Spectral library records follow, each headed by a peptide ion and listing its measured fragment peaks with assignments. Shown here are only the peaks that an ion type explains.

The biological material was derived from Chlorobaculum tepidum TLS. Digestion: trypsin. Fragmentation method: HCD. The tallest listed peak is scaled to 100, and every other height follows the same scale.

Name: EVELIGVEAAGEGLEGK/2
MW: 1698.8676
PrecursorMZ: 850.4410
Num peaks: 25
187.071 18 int. GE
201.123 55 a2
204.134 19 y2
211.107 44 b2-H2O
215.139 25 int. EL-CO
229.118 41 b2
243.133 54 int. EL
286.140 19 int. GVE
300.155 41 int. VEA
315.167 18 y3-H2O
333.176 13 y3
340.150 54 b3-H2O
357.176 14 int. GVEA
358.161 100 b3
399.223 11 int. IGVE
453.235 12 b4-H2O
471.247 22 b4
503.283 38 y5
689.346 48 y7
760.384 24 y8
831.421 29 y9
960.463 47 y10
1059.527 13 y11
1116.553 98 y12
1229.627 48 y13
Estimated probability: 99%

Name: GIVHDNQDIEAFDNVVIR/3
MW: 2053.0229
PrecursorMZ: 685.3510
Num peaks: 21
243.134 7 int. IE
288.203 15 y2
334.140 19 int. AFD
387.272 21 y3
407.240 7 b4
440.201 16 b8++
486.340 13 y4
522.268 10 b5
600.383 47 y5
636.310 12 b6
715.409 63 y6
764.370 10 b7
862.374 14 b8-NH3
862.478 71 y7
879.395 100 b8
933.515 71 y8
992.480 24 b9
1044.544 12 y9-H2O
1062.557 60 y9
1121.521 20 b10
1192.557 16 b11
Estimated probability: 99%

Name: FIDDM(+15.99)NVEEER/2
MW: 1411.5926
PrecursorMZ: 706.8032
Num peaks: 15
229.118 7 int. ID
233.165 100 a2
261.160 13 b2
304.161 12 y2
433.202 11 y3
562.246 33 y4
661.313 14 y5
758.328 11 y6-NH3
775.354 17 y6
858.393 24 y7-CH4SO
922.400 9 y7
973.418 15 y8-CH4SO
1037.422 9 y8
1088.447 85 y9-CH4SO
1152.448 51 y9
Estimated probability: 99%

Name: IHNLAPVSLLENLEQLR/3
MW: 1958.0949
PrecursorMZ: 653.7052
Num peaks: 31
197.128 7 int. PV
215.139 17 int. LE-CO
228.134 8 int. NL
243.134 11 int. LE
251.150 23 b2
288.203 13 y2
323.687 12 b6++
357.177 8 int. LEN
365.193 18 b3
399.234 7 y3-NH3
407.732 9 b8-H2O++
416.261 23 y3
436.229 10 int. HNLA
478.276 13 b4
521.320 9 a5
545.304 51 y4
549.314 89 b5
658.388 22 y5
745.439 9 b7
755.403 8 y6-NH3
772.431 59 y6
814.456 44 b8-H2O
832.466 31 b8
883.465 11 y7-H2O
884.449 22 y7-NH3
901.474 100 y7
927.542 10 b9-H2O
945.551 31 b9
1014.555 33 y8
1058.638 10 b10
1127.636 6 y9
Estimated probability: 99%

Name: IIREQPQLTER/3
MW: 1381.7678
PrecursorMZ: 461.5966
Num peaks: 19
199.180 34 a2
226.118 24 int. QP
304.162 23 y2
363.692 15 y6-NH3++
372.206 21 y6++
405.209 65 y3
512.320 18 b4
518.294 90 y4
527.294 15 int. IREQ
570.294 22 y9-NH3++
578.807 35 y9++
612.382 28 a5
626.835 24 y10-NH3++
629.326 35 y5-NH3
635.348 41 y10++
640.378 100 b5
646.352 29 y5
743.404 27 y6
865.486 18 b7
Estimated probability: 99%